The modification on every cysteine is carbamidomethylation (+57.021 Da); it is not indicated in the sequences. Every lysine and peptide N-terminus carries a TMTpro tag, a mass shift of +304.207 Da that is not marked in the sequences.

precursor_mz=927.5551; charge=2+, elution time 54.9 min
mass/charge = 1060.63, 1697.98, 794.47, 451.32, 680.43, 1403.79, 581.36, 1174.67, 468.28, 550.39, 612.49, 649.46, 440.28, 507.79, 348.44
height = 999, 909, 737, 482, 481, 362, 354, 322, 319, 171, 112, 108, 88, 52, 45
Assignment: YLVNPEGQVVK
Confidence: secure, 99%
Runners-up: none
Modifications: only the fixed ones | Chemical formula: C73[13C]14H142N16[15N]4O23 | Precursor error: +2.6 ppm | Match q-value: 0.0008 | From protein: Probable glutathione peroxidase 8 (GPX8, Q8TED1) | Taxon: Homo sapiens | Precursor neutral mass: 1853.096 Da | Residues whose order the peaks leave open: P5-Q8
Identified fragments: 440.28 is a1, 451.32 is y1, 468.28 is b1, 550.39 is y2, 581.36 is b2, 649.46 is y3, 680.43 is b3, 794.47 is b4, 1060.63 is y7, 1174.67 is y8, 1403.79 is b10

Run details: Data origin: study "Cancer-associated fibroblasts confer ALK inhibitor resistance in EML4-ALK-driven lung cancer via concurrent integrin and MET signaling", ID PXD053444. Sample from Homo sapiens. Urea lysis, reduction/alkylation, Lys-C digestion, TMTpro 16-plex labelling, pooling, high-pH reversed-phase fractionation into 24 concatenated fractions; nanoLC C18 120-min gradient, Q Exactive HF-X, top-20 DDA. Recorded for this sample: run type: fraction series; extract: whole proteome (no phospho-enrichment); tmt channels: vehicle (DMSO) or ALK inhibitor (AL1), monoculture or coculture with fibroblasts, 4 replicates each; fraction: 18.